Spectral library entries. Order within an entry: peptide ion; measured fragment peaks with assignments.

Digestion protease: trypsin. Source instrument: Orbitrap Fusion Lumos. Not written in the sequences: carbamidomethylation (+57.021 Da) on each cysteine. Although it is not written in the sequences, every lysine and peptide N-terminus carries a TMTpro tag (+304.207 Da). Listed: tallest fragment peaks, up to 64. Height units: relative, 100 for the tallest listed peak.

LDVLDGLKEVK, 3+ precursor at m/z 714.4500
(226.810 5)
(226.826 20)
(227.103 4)
(230.170 6)
(232.176 13)
(305.214 13) cleaved tag
(323.224 5)
(388.286 6)
(390.302 7) a1+
(418.262 4)
(418.299 17) b1+
(436.255 10)
(451.319 36) y1+
(518.327 4)
(533.325 26) b2+
(548.376 3)
(549.341 4)
(550.386 10) y2+
(556.369 7) y4++
(562.353 4)
(580.362 5)
(615.372 5)
(632.392 12) b3+
(641.421 34) y6++
(679.431 11) y3+
(686.449 6)
(698.935 7) y7++
(717.423 4)
(731.958 8) b8++
(745.475 8) b4+
(755.475 5) y8++
(762.106 6)
(796.479 10) b9++
(805.009 10) y9++
(824.415 3)
(830.507 5)
(831.526 3)
(846.013 6) b10++
(860.501 26) b5+
(862.525 8) y10++
(917.521 5) b6+
(955.585 12)
(982.095 6)
(982.594 9)
(990.603 24)
(991.101 75)
(991.602 100)
(1030.605 7) b7+
(1111.750 4)
(1121.700 11)
(1122.699 15)
(1125.714 5)
(1281.832 5) y6+
(1432.843 3)
(1449.897 3)
(1531.905 4)
(1564.928 3)
(1751.056 4)
(1804.068 4)
(1805.038 6)
(1819.072 5)
(1821.064 19)
(1823.059 22)
(1829.082 9)
Estimated probability: 0.99

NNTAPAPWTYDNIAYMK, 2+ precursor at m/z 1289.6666
(143.881 8)
(176.606 10)
(226.814 59)
(226.830 41)
(232.580 7)
(233.180 10)
(237.496 7)
(240.926 8)
(243.379 9)
(305.214 20) cleaved tag
(338.446 8)
(419.256 27) b1+
(438.866 9)
(451.319 60) y1+
(477.031 10)
(533.298 25) b2+
(582.358 40) y2+
(606.349 10) a3+
(634.346 60) b3+
(658.740 8)
(677.388 29) a4+
(687.372 13) b4-H2O+
(705.383 100) b4+
(745.330 14)
(745.421 45) y3+
(816.460 49) y4+
(831.368 8)
(832.356 8)
(856.456 10)
(873.473 78) b6+
(930.544 12)
(1017.220 9)
(1043.586 23) y6+
(1156.615 11)
(1281.155 10) prec-NH3++
(1387.647 8)
(1419.868 9)
(1422.712 12) y9+
(1705.859 11) y11+
(1706.862 20) y11+ 13C
(1874.955 21)
(2176.881 11)
(2419.202 16)
Estimated probability: 0.99

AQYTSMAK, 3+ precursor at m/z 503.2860
(136.075 41) imm Y
(226.819 22)
(232.177 4)
(233.180 6)
(238.661 5)
(247.108 5)
(252.659 7)
(257.669 4)
(274.186 5)
(281.051 5)
(299.061 12)
(305.214 11) cleaved tag
(316.129 4)
(336.189 4)
(348.256 5) a1+
(361.712 7) y4-H2O++
(375.709 13)
(376.204 4)
(376.251 46) b1+
(384.714 6)
(393.279 13)
(405.228 6)
(407.243 5)
(410.220 7)
(415.036 4)
(419.224 14)
(437.741 4)
(451.319 76) y1+
(476.315 10) a2+
(522.357 100) y2+
(581.366 4)
(582.370 5)
(639.377 15) a3+
(653.397 21) y3+
(667.373 47) b3+
(673.899 5)
(674.413 7)
(674.899 7)
(675.416 11)
(676.419 13)
(724.399 3)
(739.431 2)
(740.429 26) y4+
(745.395 5)
(750.410 11) b4-H2O+
(768.422 11) b4+
(784.472 2)
(793.426 3)
(819.436 4)
(827.468 4)
(837.440 27) b5-H2O+
(841.474 3) y5+
(844.500 10)
(845.500 25)
(849.510 9)
(855.452 19) b5+
(1187.657 5)
(1189.657 3)
(1199.689 3)
(1201.689 2)
(1215.646 2)
Estimated probability: 0.99

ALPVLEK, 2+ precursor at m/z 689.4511
(211.144 2) int LP
(226.814 7)
(226.830 5)
(230.170 2)
(232.176 6)
(233.180 14)
(300.204 1)
(305.214 14) cleaved tag
(310.211 6) int LPV
(328.198 1)
(348.256 14) a1+
(375.246 3)
(376.251 92) b1+
(388.289 6)
(404.282 2)
(439.255 4) int PVLE
(450.317 1)
(451.320 38) y1+
(461.340 15) a2+
(473.311 3)
(488.333 3)
(489.335 93) b2+
(532.310 2)
(533.309 2)
(552.335 1)
(562.352 3) y2-H2O+
(580.362 24) y2+
(585.361 3)
(586.389 5) b3+
(657.393 3)
(657.462 7) a4+
(680.445 2) prec-H2O++
(685.456 27) b4+
(693.446 35) y3+
(728.432 11)
(729.431 15)
(733.443 4)
(766.446 1)
(767.443 2)
(770.550 1) a5+
(792.517 6) y4+
(798.540 15) b5+
(841.513 3)
(842.511 3)
(871.556 4) y5-H2O+
(888.561 1)
(889.567 100) y5+
(899.586 1) a6+
(927.583 16) b6+
(944.604 1)
(945.595 3)
(984.590 2)
(1002.649 19) y6+
(1002.771 1)
(1073.689 5)
(1145.722 8)
(1187.733 1)
(1198.752 2)
(1199.741 4)
(1215.762 2)
(1216.583 1)
(1216.762 55)
(1217.761 73)
(1221.777 15)
Estimated probability: 0.99

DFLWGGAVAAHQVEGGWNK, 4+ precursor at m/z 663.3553
(110.071 30) imm H
(159.091 40) imm W
(225.098 9)
(226.811 5)
(226.826 20)
(233.180 6)
(282.119 8)
(301.129 4)
(305.213 10) cleaved tag
(381.220 8)
(388.288 9)
(408.256 32)
(420.241 11) b1+
(434.258 13)
(437.763 17)
(451.320 33) y1+
(451.772 16)
(452.273 17)
(494.806 11)
(501.306 6)
(508.341 59)
(533.325 7)
(558.349 6)
(565.362 23) y2+
(567.309 22) b2+
(621.424 27)
(648.351 41)
(678.446 100)
(680.393 37) b3+
(684.896 26)
(715.878 5)
(724.397 6)
(727.442 5)
(741.443 9)
(761.435 61)
(779.411 5) b12++
(779.909 9)
(815.506 20)
(829.449 4)
(846.519 4)
(866.477 6) b4+
(874.519 71)
(893.467 6) b14++
(893.963 8) b14++ 13C
(902.536 28)
(914.537 41)
(917.046 19)
(917.547 24)
(987.604 35)
(988.606 37)
(1001.603 8)
(1002.609 9)
(1086.669 14)
(1087.677 18)
(1115.696 5)
(1155.683 7)
(1156.699 10)
(1173.702 11)
(1174.704 11)
(1221.646 4)
(1222.657 4)
(1293.703 5)
(1666.929 6)
(1668.927 3)
Estimated probability: 0.99